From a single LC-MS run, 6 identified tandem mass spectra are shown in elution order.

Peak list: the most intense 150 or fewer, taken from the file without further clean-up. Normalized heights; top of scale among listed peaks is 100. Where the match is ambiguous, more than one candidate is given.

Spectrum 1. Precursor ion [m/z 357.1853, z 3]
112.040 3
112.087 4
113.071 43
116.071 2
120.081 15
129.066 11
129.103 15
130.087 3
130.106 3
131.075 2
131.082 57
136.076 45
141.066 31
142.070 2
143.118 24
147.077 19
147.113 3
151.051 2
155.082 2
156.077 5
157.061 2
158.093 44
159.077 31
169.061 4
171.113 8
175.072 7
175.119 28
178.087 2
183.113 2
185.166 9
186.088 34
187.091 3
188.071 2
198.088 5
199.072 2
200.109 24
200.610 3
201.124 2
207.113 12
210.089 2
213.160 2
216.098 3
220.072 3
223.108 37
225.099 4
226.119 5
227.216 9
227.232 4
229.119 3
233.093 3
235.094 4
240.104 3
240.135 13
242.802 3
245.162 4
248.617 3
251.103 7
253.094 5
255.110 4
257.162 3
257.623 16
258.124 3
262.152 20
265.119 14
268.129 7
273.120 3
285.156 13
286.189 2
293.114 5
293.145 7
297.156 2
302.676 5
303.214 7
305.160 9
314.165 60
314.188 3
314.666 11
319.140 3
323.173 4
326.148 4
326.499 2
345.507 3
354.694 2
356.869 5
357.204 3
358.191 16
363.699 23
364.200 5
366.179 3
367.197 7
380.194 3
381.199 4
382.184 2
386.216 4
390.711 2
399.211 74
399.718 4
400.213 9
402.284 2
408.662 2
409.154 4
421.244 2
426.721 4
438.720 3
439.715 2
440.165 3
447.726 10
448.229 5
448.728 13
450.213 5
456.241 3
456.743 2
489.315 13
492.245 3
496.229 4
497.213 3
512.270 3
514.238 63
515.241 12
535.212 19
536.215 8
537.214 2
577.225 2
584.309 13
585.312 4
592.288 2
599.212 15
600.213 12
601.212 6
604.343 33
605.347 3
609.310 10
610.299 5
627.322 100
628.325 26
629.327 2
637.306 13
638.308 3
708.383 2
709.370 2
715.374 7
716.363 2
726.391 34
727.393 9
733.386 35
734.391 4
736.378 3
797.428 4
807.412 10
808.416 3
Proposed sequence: GTNAVLDHSR
P(correct): 99%
Not ruled out: -
Matched intensity: 57%
Bonds covered: 8 of 9
Protein: Guanine nucleotide-binding protein-like 3 (gnl3, Q6DRP2)
Taxon: Danio rerio
Marked peaks: imm R-NH3 112.087, a2 131.082, b2-H2O 141.066, b2-H2O iso1 142.070, int(AV-CO) 143.118, y1-NH3 158.093, b2 159.077, int(AV) 171.113, y1 175.119, int(VL-CO) 185.166, int(NA) 186.088, int(NA) iso1 187.091, int(TN-H2O) 198.088, y3 2+ 200.109, y3 2+ iso1 200.610, int(LD-CO) 201.124, int(VL) 213.160, int(TN) 216.098, int(HS) 225.099, int(LD) 229.119, y4-H2O 2+ 248.617, int(DH) 253.094, b3-H2O 255.110, y4 2+ 257.623, y4 2+ iso1 258.124, y2 262.152, b3 273.120, int(NAV) 285.156, y5-H2O 2+ 305.160, y5 2+ 314.165, y5 2+ iso1 314.666, b4-H2O 326.148, y6-H2O 2+ 354.694, y6 2+ 363.699, y6 2+ iso1 364.200, int(LDH) 366.179, y3-H2O 381.199, y3-NH3 382.184, y3 399.211, y3 iso1 400.213, y8-NH3 2+ 447.726, y8-NH3 2+ iso1 448.229, y8 2+ 456.241, y8 2+ iso1 456.743, y4-H2O 496.229, y4-NH3 497.213, y4 514.238, y4 iso1 515.241, y5-H2O 609.310, y5-NH3 610.299, y5 627.322, y5 iso1 628.325, y5 iso2 629.327, y6-H2O 708.383, y6-NH3 709.370, y6 726.391, y6 iso1 727.393, y7 797.428

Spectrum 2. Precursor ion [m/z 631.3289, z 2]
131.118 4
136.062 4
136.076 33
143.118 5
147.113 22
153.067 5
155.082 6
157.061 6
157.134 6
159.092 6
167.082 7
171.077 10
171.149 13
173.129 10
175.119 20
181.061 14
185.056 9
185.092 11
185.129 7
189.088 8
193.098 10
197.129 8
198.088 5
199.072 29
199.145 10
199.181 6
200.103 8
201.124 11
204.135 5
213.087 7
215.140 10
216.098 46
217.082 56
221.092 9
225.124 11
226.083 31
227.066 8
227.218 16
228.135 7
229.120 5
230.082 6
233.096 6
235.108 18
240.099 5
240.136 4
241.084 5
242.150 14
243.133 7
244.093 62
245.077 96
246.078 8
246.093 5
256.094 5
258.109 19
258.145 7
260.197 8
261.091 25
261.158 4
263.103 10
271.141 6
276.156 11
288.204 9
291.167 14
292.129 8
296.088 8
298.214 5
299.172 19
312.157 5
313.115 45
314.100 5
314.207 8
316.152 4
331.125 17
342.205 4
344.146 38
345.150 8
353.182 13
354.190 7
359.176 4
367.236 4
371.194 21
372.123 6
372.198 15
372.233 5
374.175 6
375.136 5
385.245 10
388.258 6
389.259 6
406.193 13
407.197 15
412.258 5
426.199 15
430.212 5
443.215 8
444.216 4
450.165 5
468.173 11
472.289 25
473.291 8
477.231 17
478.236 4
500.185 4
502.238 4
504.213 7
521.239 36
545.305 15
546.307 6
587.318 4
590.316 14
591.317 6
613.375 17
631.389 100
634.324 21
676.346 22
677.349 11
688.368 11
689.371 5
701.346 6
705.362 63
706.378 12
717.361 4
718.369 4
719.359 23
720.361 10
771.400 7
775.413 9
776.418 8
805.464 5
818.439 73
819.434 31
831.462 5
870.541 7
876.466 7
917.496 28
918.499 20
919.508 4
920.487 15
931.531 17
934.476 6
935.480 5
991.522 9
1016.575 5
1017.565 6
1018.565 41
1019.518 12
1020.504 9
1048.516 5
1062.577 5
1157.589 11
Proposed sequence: NESLIAINMEK
P(correct): 99%
Not ruled out: -
Matched intensity: 30%
Bonds covered: 9 of 10
Protein: Family with sequence similarity 162 member A (fam162a, F1QIC6)
Taxon: Danio rerio
Marked peaks: y1 147.113, a2 216.098, b2-H2O 226.083, b2-NH3 227.066, b2 244.093, y2-H2O 258.145, y2 276.156, int(LIA) 298.214, int(AIN) 299.172, b3-H2O 313.115, b3-NH3 314.100, int(SLI) 314.207, b3 331.125, y6 2+ 353.182, int(INM) 359.176, int(NME) 375.136, int(SLIA) 385.245, y3 407.197, int(IAIN) 412.258, b4-H2O 426.199, int(AINM) 430.212, y4-NH3 504.213, y4 521.239, y5 634.324, y6 705.362, y7 818.439, y8 931.531, y9 1018.565

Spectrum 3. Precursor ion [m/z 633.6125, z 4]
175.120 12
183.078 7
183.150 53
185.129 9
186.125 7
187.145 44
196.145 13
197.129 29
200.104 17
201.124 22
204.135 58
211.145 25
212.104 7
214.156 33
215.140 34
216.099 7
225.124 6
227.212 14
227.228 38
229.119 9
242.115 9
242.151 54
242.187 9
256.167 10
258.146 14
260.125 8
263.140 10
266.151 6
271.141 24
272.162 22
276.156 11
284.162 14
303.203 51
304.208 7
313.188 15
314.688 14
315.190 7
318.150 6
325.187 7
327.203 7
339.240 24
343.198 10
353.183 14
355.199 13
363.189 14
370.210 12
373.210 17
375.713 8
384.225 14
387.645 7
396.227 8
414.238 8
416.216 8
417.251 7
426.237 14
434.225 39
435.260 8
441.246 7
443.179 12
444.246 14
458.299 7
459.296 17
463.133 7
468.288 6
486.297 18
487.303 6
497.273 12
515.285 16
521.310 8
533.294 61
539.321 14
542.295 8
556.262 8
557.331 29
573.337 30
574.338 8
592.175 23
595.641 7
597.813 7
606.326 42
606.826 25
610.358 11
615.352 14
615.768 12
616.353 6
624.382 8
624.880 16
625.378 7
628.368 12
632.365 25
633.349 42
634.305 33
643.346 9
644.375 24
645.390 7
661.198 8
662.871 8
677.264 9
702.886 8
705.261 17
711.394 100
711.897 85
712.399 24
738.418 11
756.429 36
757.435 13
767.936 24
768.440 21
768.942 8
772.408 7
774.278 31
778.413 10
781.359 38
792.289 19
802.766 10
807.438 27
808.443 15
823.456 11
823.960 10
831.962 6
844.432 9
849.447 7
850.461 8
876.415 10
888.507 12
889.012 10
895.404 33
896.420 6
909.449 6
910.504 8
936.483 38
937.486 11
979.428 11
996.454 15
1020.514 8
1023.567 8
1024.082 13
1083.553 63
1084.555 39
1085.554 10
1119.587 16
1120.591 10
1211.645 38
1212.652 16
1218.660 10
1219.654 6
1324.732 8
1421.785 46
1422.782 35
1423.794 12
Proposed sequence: LTSALAAQLQIPIKFEYANGVVGK
P(correct): 99%
Not ruled out: -
Matched intensity: 63%
Bonds covered: 19 of 23
Marked peaks: int(IP-CO) 183.150, int(AL) 185.129, y2-H2O 186.125, a2 187.145, b2-H2O 197.129, int(AQ) 200.104, y2 204.135, int(IP) 211.145, int(QL-CO) 214.156, b2 215.140, int(TSA-H2O) 242.115, int(QL) 242.151, int(IK) 242.187, int(ALA) 256.167, int(TSA) 260.125, int(AAQ) 271.141, int(SAL) 272.162, b3-H2O 284.162, y3 303.203, y3 iso1 304.208, int(AQL) 313.188, int(ALAA) 327.203, int(PIK) 339.240, int(SALA) 343.198, b4-H2O 355.199, int(QLQ) 370.210, b4 373.210, int(LAAQ) 384.225, int(AQLQ) 441.246, a5 458.299, y5 459.296, b5-H2O 468.288, b5 486.297, b5 iso1 487.303, b6-H2O 539.321, b6 557.331, y6 573.337, y6 iso1 574.338, y11-NH3 2+ 597.813, y11 2+ 606.326, y11 2+ iso1 606.826, b7-H2O 610.358, int(PIKFE) 615.352, int(PIKFE) iso1 616.353, b7 628.368, y7 644.375, y12 2+ 662.871, y13-NH3 2+ 702.886, y13 2+ 711.394, y13 2+ iso1 711.897, y13 2+ iso2 712.399, b8-H2O 738.418, b8 756.429, b8 iso1 757.435, y14 2+ 767.936, y14 2+ iso1 768.440, y14 2+ iso2 768.942, int(PIKFEY) 778.413, y8 807.438, y8 iso1 808.443, y15-NH3 2+ 823.456, y15-NH3 2+ iso1 823.960, y15 2+ 831.962, y16 2+ 888.507, y16 2+ iso1 889.012, y9 936.483, y9 iso1 937.486, y19 2+ 1023.567, y10 1083.553, y10 iso1 1084.555, y10 iso2 1085.554, y11 1211.645, y11 iso1 1212.652, y12 1324.732, y13 1421.785, y13 iso1 1422.782, y13 iso2 1423.794

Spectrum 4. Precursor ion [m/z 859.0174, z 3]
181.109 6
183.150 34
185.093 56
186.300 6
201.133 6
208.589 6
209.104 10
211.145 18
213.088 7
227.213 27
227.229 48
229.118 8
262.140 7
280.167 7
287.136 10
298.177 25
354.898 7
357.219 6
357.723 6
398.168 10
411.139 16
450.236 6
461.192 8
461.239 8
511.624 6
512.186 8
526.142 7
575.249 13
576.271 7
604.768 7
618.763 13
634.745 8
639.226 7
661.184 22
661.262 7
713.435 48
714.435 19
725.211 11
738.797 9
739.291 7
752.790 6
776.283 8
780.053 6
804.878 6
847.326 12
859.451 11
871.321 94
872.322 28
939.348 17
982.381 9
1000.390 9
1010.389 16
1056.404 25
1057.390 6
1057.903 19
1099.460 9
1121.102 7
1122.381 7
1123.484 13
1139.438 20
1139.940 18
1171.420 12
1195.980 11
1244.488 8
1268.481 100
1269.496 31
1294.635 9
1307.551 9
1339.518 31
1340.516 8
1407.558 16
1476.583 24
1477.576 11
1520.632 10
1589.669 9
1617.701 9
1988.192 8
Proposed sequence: SPLYDNC[+45.9877]FLHAPDGQPLC[+45.9877]TC[+45.9877]DK
P(correct): 90%
Not ruled out: -
Protein: Exonuclease 3'-5' domain-containing protein 2 (exd2, B0JZN3)
Taxon: Danio rerio
Marked peaks: int(HA-CO) 181.109, int(PL-CO) 183.150, b2 185.093, int(HA) 209.104, int(PL) 211.145, int(PD) 213.088, y2 262.140, b3-H2O 280.167, b3 298.177, int(PDGQ) 398.168, y3 411.139, int(PLC[+45.9877]T) 461.192, b4 461.239, y4 512.186, int(DNC[+45.9877]F) 526.142, b5 576.271, b10 2+ 618.763, y11 2+ 634.745, y5 661.184, y12-H2O 2+ 661.262, int(PLC[+45.9877]TC[+45.9877]D) 725.211, y13 2+ 738.797, y7 871.321, y7 iso1 872.322, y17 2+ 1000.390, y9 1056.404, y18 2+ 1057.903, b9 1099.460, y19 2+ 1139.438, y19 2+ iso1 1139.940, y10 1171.420, y20 2+ 1195.980, y11 1268.481, b11 1307.551, y12 1339.518, y12 iso1 1340.516, y13 1476.583, y13 iso1 1477.576, y14 1589.669

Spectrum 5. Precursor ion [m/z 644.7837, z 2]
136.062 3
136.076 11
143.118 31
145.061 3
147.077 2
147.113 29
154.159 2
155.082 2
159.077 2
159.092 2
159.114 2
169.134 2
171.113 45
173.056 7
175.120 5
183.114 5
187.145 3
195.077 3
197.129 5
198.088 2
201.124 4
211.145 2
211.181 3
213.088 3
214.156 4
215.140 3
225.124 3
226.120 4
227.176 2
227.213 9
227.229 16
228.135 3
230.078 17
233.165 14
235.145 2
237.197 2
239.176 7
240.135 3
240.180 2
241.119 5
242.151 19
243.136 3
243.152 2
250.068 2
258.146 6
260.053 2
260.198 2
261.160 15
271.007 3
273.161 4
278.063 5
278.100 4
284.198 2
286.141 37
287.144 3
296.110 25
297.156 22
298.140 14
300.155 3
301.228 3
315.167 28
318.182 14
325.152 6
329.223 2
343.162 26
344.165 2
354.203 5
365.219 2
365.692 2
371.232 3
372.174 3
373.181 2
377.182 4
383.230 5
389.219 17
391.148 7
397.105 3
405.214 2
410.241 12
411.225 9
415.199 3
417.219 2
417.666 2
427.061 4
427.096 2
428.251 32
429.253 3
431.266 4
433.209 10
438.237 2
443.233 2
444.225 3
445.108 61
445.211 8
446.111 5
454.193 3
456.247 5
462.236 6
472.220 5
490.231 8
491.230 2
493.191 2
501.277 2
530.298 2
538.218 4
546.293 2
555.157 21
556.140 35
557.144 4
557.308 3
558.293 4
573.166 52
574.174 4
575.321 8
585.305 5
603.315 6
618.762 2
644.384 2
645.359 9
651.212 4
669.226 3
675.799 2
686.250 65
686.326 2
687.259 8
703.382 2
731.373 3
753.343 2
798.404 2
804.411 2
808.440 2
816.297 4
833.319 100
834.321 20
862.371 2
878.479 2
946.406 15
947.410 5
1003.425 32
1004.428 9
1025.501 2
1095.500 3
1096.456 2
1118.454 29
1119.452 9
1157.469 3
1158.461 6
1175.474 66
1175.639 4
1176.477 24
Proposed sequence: LGDGLFLQC[+45.9877]C[+45.9877]K
P(correct): 90%
Not ruled out: -
Protein: Isocitrate dehydrogenase [NAD] subunit, mitochondrial (idh3g, F1QZA4)
Taxon: Danio rerio
Marked peaks: a2 143.118, int(GD-CO) 145.061, y1 147.113, b2 171.113, int(GD) 173.056, int(LQ-CO) 214.156, int(GDG) 230.078, int(LF-CO) 233.165, int(LQ) 242.151, int(LQ) iso1 243.152, int(QC[+45.9877]-CO) 250.068, a3 258.146, int(LF) 261.160, int(QC[+45.9877]) 278.063, y2-H2O 278.100, b3 286.141, b3 iso1 287.144, y2 296.110, a4 315.167, int(GLF) 318.182, b4-H2O 325.152, b4 343.162, b4 iso1 344.165, int(FLQ) 389.219, int(LQC[+45.9877]) 391.148, int(QC[+45.9877]C[+45.9877]) 427.061, y3-H2O 427.096, a5 428.251, a5 iso1 429.253, int(GLFL) 431.266, int(DGLF) 433.209, b5-H2O 438.237, y3 445.108, y3 iso1 446.111, b5 456.247, int(FLQC[+45.9877]) 538.218, y4-H2O 555.157, y4-NH3 556.140, y4-NH3 iso1 557.144, y4 573.166, y4 iso1 574.174, a6 575.321, b6-H2O 585.305, b6 603.315, y5-NH3 669.226, y5 686.250, y5 iso1 687.259, y6-NH3 816.297, y6 833.319, y6 iso1 834.321, y7 946.406, y7 iso1 947.410, y8 1003.425, y8 iso1 1004.428, y9 1118.454, y9 iso1 1119.452, y10-H2O 1157.469, y10 1175.474, y10 iso1 1176.477

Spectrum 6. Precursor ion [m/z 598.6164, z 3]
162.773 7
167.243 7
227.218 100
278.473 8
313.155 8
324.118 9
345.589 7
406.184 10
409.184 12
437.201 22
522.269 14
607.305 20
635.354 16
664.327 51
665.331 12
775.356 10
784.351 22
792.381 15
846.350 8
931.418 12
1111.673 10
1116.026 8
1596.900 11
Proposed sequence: DGVHLIC[+45.9877]FAQGGLIC[+45.9877]R
P(correct): 90%
Not ruled out: -
Marked peaks: y2 324.118, b4 409.184, y3 437.201, b5 522.269, y5 607.305, b6 635.354, y6 664.327, y6 iso1 665.331, y7-NH3 775.356, b7 784.351, y7 792.381, b8 931.418

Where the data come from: Sampled organism(s): Danio rerio. Anti-GFP agarose immunoprecipitation from oocyte or embryo lysates, on-bead tryptic digestion; nanoLC (PepMap C18, 120 min gradient) on Orbitrap Exploris 480 or Orbitrap Eclipse with FAIMS, data-dependent acquisition. Digestion enzyme: trypsin. Fragmentation was done with HCD.